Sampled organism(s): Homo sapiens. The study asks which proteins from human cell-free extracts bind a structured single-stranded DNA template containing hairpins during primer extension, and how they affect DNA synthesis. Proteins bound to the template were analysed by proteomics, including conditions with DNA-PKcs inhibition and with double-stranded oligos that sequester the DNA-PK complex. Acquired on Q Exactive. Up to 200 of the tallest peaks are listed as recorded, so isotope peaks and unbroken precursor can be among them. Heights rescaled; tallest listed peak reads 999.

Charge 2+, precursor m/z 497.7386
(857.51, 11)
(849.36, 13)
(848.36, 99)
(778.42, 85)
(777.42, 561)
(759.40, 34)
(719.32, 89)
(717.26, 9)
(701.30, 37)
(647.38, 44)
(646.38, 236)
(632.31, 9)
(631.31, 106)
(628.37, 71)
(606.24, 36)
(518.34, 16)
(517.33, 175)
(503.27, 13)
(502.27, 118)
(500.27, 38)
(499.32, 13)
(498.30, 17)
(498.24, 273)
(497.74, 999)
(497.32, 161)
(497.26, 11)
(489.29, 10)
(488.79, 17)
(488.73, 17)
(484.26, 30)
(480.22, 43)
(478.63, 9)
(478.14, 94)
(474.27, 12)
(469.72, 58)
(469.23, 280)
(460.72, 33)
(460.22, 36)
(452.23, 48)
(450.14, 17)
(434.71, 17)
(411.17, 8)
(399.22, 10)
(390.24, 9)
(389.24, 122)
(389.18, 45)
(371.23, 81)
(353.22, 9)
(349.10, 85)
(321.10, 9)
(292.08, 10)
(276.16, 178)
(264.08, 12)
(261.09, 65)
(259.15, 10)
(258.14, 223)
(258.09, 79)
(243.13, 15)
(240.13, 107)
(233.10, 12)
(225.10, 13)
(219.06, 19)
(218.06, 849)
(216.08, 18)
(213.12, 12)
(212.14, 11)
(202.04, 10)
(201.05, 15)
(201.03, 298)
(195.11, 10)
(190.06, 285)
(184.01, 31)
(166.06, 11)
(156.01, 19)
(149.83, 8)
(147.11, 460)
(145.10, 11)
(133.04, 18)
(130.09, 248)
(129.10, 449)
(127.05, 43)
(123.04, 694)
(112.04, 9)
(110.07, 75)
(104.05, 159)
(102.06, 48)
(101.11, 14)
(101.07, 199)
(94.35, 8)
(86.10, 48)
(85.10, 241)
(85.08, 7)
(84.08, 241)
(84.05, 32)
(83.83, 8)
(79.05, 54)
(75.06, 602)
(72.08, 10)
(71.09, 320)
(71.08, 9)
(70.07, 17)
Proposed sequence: GC[Carbamidomethyl]MEKIEK
Confidence in the match: 99%
Modified residues: carbamidomethylation on C2
Chemical formula: C40H71N11O14S2
Calculated mass: 993.4623 Da
Bond coverage: 7 of 7
Source protein: Poly [ADP-ribose] polymerase 1 (PARP1, P09874)
Protein's organism: Homo sapiens
Neutral mass: 993.463 Da
Order not fixed by the main ion series: none
Fragment ions: imm(E-H2O) 84.05, imm(K-NH3) 84.08, imm(K-NH3) M+1 85.08, imm(L/I) 86.10, imm(K) 101.11, imm(E) 102.06, imm(M) 104.05, y1-H2O 129.10, y1-NH3 130.09, imm(C(cam)) 133.04, y1 147.11, a2 190.06, b2 218.06, b2 M+1 219.06, int ME-CO 233.10, int IE 243.13, y2-H2O 258.14, y2-H2O M+1 259.15, int ME 261.09, int C[Carbamidomethyl]M-CO 264.08, y2 276.16, int C[Carbamidomethyl]M 292.08, a3 321.10, b3 349.10, y3-H2O 371.23, int MEK 389.18, y3 389.24, y3 M+1 390.24, a4 450.14, y7-H2O²⁺ 460.22, y7-NH3²⁺ 460.72, y7²⁺ 469.23, y7²⁺ M+1 469.72, b4 478.14, p-H2O²⁺ 488.73, p²⁺ 497.74, p²⁺ M+1 498.24, y4-H2O 499.32, int EKIE 500.27, int MEKI 502.27, int MEKI M+1 503.27, y4 517.33, y4 M+1 518.34, b5 606.24, y5-H2O 628.37, y5 646.38, y5 M+1 647.38, b6-H2O 701.30, b6 719.32, y6-H2O 759.40, y6 777.42, y6 M+1 778.42, b7 848.36, b7 M+1 849.36